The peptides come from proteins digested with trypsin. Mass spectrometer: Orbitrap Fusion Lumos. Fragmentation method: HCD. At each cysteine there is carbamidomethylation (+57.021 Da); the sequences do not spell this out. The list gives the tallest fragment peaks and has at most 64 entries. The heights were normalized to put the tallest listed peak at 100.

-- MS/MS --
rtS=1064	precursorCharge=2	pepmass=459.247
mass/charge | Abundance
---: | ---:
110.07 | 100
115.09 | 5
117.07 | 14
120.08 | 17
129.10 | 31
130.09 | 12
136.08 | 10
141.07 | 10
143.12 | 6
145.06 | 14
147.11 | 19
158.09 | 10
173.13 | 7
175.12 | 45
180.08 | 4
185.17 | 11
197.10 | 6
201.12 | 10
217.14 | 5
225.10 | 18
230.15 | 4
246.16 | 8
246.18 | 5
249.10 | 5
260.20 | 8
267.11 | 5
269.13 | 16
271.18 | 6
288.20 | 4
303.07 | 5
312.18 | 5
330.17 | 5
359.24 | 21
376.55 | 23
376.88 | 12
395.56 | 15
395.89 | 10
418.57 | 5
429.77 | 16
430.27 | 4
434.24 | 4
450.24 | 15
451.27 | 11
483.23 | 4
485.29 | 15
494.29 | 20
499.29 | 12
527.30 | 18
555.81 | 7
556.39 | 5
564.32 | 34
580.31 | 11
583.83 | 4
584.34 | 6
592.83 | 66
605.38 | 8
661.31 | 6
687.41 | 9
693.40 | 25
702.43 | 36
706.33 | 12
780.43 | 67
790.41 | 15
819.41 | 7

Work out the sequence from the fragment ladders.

The precursor ion (m/z 459.247, charge 2+) has a neutral mass of 916.479 Da.

y series, read from the C-terminus, starting from water plus a proton (19.018):
y1 175.12: +156.10 = R
y2 288.20: +113.08 = L/I
y3 451.27: +163.07 = Y
y4 580.31: +129.04 = E
y5 693.40: +113.09 = L/I
y6 780.43: +87.03 = S
Between the last y ion and the whole peptide (MH+): 137.06 = H

The matched peptide is HSIEYLR, calculated mass 916.477 Da. The steps do not tell L from I, so the letters chosen there are not shown by the ladders.

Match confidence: 99%
Annotation:
* 110.07 = imm. H
* 136.08 = imm. Y
* 158.09 = y1-NH3
* 175.12 = y1
* 197.10 = a2
* 225.10 = b2
* 271.18 = y2-NH3
* 288.20 = y2
* 330.17 = internal-SIE
* 434.24 = y3-NH3
* 450.24 = precursor-H2O++
* 451.27 = y3
* 580.31 = y4
* 693.40 = y5
* 780.43 = y6